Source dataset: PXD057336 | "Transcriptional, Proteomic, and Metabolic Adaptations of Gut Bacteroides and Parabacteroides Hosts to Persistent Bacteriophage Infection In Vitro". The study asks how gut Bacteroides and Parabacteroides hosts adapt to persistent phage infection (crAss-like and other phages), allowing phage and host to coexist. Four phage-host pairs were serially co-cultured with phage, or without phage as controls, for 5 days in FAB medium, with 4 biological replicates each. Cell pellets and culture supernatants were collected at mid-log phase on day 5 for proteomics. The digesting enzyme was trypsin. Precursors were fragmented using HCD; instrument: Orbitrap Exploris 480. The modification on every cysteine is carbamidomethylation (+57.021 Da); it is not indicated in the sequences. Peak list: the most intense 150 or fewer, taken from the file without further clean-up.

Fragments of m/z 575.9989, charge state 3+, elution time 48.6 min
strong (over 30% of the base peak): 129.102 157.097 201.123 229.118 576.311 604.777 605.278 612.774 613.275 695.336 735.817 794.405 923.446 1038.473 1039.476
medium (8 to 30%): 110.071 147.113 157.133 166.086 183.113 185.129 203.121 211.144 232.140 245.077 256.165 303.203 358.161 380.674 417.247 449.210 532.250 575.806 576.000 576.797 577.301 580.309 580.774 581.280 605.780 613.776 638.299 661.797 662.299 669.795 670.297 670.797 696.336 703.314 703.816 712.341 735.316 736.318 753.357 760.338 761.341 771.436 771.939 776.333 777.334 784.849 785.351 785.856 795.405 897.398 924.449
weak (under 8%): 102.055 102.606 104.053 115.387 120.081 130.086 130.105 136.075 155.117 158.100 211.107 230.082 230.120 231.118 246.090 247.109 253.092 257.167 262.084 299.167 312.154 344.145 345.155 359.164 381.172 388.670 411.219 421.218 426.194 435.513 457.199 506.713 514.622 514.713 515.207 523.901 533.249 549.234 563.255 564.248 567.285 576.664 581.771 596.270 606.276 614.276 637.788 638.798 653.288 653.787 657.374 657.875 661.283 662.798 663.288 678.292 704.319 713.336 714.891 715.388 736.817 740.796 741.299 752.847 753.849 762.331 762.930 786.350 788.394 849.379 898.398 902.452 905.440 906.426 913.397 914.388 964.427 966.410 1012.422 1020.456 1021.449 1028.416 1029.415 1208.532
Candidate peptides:
1) ALLDKGVKIEQVNGNK: 90%
Modifications: none | Formula: C75H132N22O24 | Monoisotopic mass: 1724.9785 Da | Matched intensity: 11% | Bonds covered: 5 of 15 | Precursor neutral mass: 1724.975 Da | Stretches of unproven order: A1-L2, K5-I9, E10-N15
Identified fragments:
imm(E) 102.06
y1-H2O 129.10
y1-NH3 130.09
y1-H2O 13C 130.11
y1 147.11
a2 157.13
b2 185.13
precursor³⁺ 576.00
y12²⁺ 657.37
y12²⁺ 13C 657.88
y13²⁺ 714.89
y13²⁺ 13C 715.39
y14-NH3²⁺ 762.93
y14²⁺ 771.44
y14²⁺ 13C 771.94
y7 788.39
Likely interfering peptide: IDEVDYNGVK, 2+, precursor 576.28. Ions: b2 229.12, y3 303.20, b3 358.16, y4 417.25, y5 580.31, y6 695.34, b6 735.32, y7 794.41, y8 923.45, y9 1038.47